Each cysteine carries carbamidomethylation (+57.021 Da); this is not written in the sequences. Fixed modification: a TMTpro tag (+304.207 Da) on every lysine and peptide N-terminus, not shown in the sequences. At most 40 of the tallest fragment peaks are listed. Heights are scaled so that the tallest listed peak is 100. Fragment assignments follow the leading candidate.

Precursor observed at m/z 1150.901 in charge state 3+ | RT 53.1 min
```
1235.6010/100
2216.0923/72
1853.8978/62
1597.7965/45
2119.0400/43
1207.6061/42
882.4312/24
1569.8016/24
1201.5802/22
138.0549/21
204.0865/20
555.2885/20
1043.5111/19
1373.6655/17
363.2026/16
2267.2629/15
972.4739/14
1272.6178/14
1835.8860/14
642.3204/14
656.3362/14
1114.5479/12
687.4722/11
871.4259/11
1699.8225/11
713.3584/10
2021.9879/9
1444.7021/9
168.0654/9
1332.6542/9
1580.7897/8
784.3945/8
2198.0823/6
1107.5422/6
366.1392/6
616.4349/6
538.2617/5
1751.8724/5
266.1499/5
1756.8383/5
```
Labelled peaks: none made
Likeliest peptide: no confident match
Observed mass: 3449.681 Da

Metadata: Sample origin: Rattus norvegicus. Recorded for this sample: material: hippocampus; time: aged (70 weeks old at start); tmt mix: ethanol gavage and water gavage rats; fraction: 2. Digestion was done with trypsin. Spectra from Q Exactive HF.